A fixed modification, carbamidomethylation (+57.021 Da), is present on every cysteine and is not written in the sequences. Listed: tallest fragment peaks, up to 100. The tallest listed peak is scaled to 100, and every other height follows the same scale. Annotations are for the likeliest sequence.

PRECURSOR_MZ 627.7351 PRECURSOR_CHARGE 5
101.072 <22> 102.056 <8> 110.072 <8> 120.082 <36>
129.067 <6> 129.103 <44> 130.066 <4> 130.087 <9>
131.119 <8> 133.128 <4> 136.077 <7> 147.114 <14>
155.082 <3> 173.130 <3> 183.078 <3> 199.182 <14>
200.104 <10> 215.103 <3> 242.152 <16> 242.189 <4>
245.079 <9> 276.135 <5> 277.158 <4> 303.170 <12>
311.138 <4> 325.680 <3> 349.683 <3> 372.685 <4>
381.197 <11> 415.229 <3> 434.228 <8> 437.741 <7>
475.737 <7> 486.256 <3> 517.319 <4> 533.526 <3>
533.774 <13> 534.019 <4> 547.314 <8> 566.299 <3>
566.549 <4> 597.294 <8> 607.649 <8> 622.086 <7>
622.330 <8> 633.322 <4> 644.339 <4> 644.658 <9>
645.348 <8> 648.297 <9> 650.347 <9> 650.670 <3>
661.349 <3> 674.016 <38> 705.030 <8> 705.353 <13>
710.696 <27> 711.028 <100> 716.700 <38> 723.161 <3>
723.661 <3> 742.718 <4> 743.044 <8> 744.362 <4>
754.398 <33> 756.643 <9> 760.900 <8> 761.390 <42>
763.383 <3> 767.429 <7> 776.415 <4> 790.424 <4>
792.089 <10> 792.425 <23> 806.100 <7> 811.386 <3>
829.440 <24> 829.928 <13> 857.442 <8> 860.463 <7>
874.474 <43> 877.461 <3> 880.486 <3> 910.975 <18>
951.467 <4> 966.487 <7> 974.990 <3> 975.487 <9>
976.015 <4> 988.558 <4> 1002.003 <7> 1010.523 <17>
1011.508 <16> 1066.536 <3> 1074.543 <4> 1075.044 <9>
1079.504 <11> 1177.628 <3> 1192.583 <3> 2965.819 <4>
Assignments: 101.072 Q immonium; 102.056 E immonium; 110.072 H immonium; 120.082 F immonium; 129.103 y1-H2O; 130.066 y2-NH3(2+); 130.087 y1-NH3; 136.077 Y immonium; 147.114 y1; 200.104 int QA; 242.152 int QL; 242.189 b2; 245.079 int DE; 276.135 int FQ; 372.685 b6-NH3(2+); 381.197 b6(2+); 434.228 y4; 437.741 b7(2+); 475.737 y8(2+); 486.256 b4; 547.314 y5; 607.649 y15(3+); 633.322 b5; 650.347 y16(3+); 674.016 y17(3+); 716.700 y18(3+); 744.362 b6-NH3; 754.398 y19(3+); 760.900 y13(2+); 761.390 b6; 790.424 y7; 792.089 y20(3+); 792.425 y20(3+) 13C; 829.440 y14(2+); 857.442 b7-NH3; 874.474 b7; 910.975 y15(2+); 966.487 y16-NH3(2+); 974.990 y16(2+); 1002.003 y17-NH3(2+); 1010.523 y17(2+); 1074.543 y18(2+); 1075.044 y18(2+) 13C; 1079.504 y9; 1192.583 y10
Ranked matches:
#1 IKDEFQLLQAQYHSLKLECDKLASEK	99%
Elemental formula: C139H224N36O44S
Share of listed intensity explained: 58%
Bonds covered: 18 of 25
From protein: TLE family member 5 (TLE5, Q08117)
Location: 29-54
Observed mass: 3133.639 Da

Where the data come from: Source organism: Homo sapiens. Sample conditions: extract: whole proteome; method: triplex SILAC (light/medium/heavy), basic reversed-phase fractionation, Q Exactive; silac mix: light DMSO, medium lenalidomide 1 uM, heavy lenalidomide 10 uM; fraction: 19. Protein digestion was performed with trypsin. For these spectra the fragmentation method was HCD.